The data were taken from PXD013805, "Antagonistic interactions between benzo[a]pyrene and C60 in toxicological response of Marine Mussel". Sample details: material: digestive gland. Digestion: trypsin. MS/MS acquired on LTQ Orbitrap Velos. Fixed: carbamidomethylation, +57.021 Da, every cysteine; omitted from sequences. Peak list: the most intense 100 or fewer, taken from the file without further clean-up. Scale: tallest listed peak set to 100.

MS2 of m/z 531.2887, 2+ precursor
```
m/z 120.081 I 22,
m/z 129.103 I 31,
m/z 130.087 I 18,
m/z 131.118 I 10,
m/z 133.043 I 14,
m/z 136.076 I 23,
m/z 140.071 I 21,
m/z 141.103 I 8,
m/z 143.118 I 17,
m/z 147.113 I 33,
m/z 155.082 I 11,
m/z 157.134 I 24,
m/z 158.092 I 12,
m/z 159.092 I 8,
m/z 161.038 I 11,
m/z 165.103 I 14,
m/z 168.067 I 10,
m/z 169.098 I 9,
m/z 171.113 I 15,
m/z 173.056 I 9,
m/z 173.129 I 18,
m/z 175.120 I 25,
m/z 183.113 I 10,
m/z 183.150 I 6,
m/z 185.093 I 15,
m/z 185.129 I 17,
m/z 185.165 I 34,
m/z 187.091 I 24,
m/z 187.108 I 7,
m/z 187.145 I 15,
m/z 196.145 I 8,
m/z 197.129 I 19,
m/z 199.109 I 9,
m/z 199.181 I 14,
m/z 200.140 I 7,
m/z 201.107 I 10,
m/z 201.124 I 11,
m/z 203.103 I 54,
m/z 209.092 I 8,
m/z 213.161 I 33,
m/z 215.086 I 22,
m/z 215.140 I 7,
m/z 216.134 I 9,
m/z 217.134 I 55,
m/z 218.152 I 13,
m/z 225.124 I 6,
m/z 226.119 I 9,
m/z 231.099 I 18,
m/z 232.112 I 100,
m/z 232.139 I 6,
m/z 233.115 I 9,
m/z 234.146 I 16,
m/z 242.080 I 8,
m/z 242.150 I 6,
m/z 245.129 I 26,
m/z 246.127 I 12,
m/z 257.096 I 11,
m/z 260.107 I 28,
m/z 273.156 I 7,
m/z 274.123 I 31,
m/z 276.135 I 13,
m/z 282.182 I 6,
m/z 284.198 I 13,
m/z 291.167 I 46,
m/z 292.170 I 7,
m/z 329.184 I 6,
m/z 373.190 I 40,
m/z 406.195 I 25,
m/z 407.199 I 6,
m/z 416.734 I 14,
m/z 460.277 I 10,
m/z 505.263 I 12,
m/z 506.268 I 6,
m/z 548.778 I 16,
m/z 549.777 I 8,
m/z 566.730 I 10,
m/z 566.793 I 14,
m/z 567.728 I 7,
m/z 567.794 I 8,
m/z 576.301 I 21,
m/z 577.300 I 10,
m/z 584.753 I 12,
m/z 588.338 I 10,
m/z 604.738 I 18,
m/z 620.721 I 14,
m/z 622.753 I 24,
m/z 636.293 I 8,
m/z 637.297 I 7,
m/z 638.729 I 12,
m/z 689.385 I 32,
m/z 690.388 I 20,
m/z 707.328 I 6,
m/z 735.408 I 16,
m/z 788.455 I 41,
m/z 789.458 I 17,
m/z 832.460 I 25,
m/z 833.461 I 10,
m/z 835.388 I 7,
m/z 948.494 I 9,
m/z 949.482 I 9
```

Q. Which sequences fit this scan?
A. ICVLAVDGSK
Estimated probability: 0.99

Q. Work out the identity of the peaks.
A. 129.103: y1-H2O, 130.087: y1-NH3, 133.043: Imm-C(cam), 147.113: y1, 216.134: y2-H2O, 234.146: y2, 246.127: a2, 273.156: y3-H2O, 274.123: b2, 284.198: internal VLA, 291.167: y3, 292.170: y3 isotope, 373.190: b3, 406.195: y4, 407.199: y4 isotope, 505.263: y5, 506.268: y5 isotope, 576.301: y6, 577.300: y6 isotope, 689.385: y7, 690.388: y7 isotope, 788.455: y8, 789.458: y8 isotope, 948.494: y9

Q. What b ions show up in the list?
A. b2 and b3.

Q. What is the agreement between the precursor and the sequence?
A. Error +3.9 ppm vs. calculated m/z 531.2866.